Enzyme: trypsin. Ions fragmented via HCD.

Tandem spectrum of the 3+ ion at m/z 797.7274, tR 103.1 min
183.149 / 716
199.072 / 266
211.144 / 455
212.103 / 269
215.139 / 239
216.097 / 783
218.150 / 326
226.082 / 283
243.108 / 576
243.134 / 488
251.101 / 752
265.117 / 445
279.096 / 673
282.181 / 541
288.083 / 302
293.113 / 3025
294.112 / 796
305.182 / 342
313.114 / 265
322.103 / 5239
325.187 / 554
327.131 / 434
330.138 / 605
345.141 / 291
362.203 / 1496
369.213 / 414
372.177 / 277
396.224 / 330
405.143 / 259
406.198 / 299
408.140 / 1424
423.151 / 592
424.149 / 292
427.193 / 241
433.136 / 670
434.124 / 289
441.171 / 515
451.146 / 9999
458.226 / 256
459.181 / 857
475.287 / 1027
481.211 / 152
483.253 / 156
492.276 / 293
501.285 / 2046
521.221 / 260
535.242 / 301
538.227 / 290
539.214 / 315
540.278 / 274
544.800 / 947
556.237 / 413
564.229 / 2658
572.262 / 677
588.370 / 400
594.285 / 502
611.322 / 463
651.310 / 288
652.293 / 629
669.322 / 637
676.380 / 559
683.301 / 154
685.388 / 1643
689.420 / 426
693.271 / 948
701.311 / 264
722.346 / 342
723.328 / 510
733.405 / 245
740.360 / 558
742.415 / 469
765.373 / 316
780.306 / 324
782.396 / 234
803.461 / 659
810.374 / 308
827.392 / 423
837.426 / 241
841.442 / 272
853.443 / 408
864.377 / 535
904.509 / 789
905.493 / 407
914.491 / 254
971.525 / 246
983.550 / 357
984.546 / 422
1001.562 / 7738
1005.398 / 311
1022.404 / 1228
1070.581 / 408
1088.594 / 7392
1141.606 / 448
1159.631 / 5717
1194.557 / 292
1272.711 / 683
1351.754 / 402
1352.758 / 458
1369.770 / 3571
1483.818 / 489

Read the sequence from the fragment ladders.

The uncharged mass of the precursor at m/z 797.7274 (3+) is 2390.160 Da.

y ladder (C-terminus first), start = water + proton (19.018):
y2 218.150: +199.132 = maybe A + K; order not shown
y3 305.182: +87.032 = S
y4 362.203: +57.021 = G
y5 475.287: +113.084 = L/I
y6 588.370: +113.083 = L/I
y7 689.420: +101.050 = T
y8 803.461: +114.041 = N
y9 904.509: +101.048 = T
y10 1001.562: +97.053 = P
y11 1088.594: +87.032 = S
y12 1159.631: +71.037 = A
y13 1272.711: +113.080 = L/I
y14 1369.770: +97.059 = P
y15 1483.818: +114.048 = N
Subtracting the last y ion from MH+: 907.35 = unidentified residues

b ladder as read from the N-terminus, with a proton (1.007) as the base:
b(n) 322.103: +321.096 = unidentified residues
b(n) 451.146: +129.043 = E
b(n) 564.229: +113.083 = L/I
b(n) 693.271: +129.042 = E
b(n) 780.306: +87.035 = S
b(n) 1022.404: +242.098 = maybe N + Q; order not shown

Between the cleavages of b 780.306 and y 1483.818, by the precursor mass: 128.05 = Q

That gives {321.096}ELESQNPLASPTNTLLGS{199.132}; these steps do not settle the rest. L = Leu or Ile.

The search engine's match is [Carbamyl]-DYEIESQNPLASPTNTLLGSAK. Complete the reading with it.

321.096 = [Carbamyl]-DY (calculated 321.096)
199.132 = AK (calculated 199.132)
Calculated mass 2390.160 Da; observed 2390.160 Da.

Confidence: 0.99
What each peak is: y2 +AK 218.150 | y3 +S 305.182 | y4 +G 362.203 | y5 +L 475.287 | y6 +L 588.370 | y7 +T 689.420 | y8 +N 803.461 | y9 +T 904.509 | y10 +P 1001.562 | y10(2+) 501.285 | y11 +S 1088.594 | y11(2+) 544.800 | y12 +A 1159.631 | y13 +L 1272.711 | y14 +P 1369.770 | y14(2+) 685.388 | y15 +N 1483.818 | y15(2+) 742.415 | b2 +[Carbamyl]-DY 322.103 | b3 +E 451.146 | b4 +I 564.229 | b5 +E 693.271 | b6 +S 780.306 | b8 +QN 1022.404 | y10-H2O 983.550 | y10-H2O(2+) 492.276 | y11-H2O 1070.581 | y14-H2O 1351.754 | y14-H2O(2+) 676.380 | y15-H2O(2+) 733.405 | y17-NH3(2+) 841.442 | b3-H2O 433.136 | a2 294.112 | a3 423.151 | int PL-CO 183.149 | int PL 211.144 | int NP 212.103 | int TL 215.139 | int SQ 216.097 | int QN 243.108 | int EI 243.134 | int YE-CO 265.117 | int PLA 282.181 | int YE 293.113 | int NPL 325.187 | int ESQ-H2O 327.131 | int SQN 330.138 | int ESQ 345.141 | int PLAS 369.213 | int EIE 372.177 | int NPLA 396.224 | int YEI 406.198 | int SQNP 427.193 | int IESQ 458.226 | int ESQN 459.181 | int YEIE 535.242 | y10-H2O+i 984.546 | y14-H2O+i 1352.758